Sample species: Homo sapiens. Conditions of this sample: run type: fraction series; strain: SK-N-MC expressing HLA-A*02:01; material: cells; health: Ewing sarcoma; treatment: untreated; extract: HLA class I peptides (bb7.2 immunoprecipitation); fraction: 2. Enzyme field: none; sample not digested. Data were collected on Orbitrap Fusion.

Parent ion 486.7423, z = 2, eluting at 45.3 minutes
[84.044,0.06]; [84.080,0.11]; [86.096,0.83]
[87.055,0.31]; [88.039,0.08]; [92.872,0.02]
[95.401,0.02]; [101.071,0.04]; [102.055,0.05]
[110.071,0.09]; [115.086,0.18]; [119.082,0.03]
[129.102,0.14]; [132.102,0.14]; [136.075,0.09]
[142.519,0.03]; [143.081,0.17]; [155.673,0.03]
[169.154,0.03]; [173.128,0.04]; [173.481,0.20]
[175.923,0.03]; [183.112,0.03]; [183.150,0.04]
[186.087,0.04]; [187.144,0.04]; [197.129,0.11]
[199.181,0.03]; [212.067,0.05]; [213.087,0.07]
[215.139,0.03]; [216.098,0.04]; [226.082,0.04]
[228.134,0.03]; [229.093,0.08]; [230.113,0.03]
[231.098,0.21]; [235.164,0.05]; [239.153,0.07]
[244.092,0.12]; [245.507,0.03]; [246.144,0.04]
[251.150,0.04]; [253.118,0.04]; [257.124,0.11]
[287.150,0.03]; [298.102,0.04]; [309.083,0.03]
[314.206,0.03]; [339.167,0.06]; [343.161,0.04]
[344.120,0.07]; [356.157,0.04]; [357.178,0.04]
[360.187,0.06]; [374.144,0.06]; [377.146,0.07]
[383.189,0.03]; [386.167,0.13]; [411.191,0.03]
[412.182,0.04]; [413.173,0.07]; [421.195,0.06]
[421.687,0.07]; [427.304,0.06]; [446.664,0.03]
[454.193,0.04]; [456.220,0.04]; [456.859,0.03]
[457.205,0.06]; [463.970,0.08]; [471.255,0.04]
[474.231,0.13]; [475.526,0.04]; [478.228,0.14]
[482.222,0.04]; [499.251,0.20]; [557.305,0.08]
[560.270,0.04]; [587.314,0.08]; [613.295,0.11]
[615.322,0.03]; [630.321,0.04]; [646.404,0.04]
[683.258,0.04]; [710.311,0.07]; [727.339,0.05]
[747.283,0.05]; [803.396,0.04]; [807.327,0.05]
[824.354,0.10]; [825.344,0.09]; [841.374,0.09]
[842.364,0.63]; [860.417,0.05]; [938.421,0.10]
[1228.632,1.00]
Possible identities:
#1 AANELNNNL | 99%
Chemical formula: C39H65N13O16 | Theoretical neutral mass: 971.4672 Da | Intensity explained: 38% | Bonds covered: 7 of 8 | From protein: PRKC apoptosis WT1 regulator protein (PAWR, Q96IZ0) | Residues: 65-73 | Species: Homo sapiens | Measured neutral mass: 971.470 Da
Identified fragments:
132.102	y1
246.144	y2
360.187	y3
474.231	y4
587.314	y5
143.081	b2
257.124	b3
386.167	b4
499.251	b5
613.295	b6
727.339	b7
841.374	b8
228.134	y2-H2O
343.161	y3-NH3
456.220	y4-H2O
457.205	y4-NH3
482.222	b5-NH3
710.311	b7-NH3
824.354	b8-NH3
115.086	a2
471.255	a5
478.228	parent-NH3++
339.167	internal NEL-H2O
357.178	internal NEL
84.044	imm E-H2O
86.096	imm L/I
87.055	imm N
102.055	imm E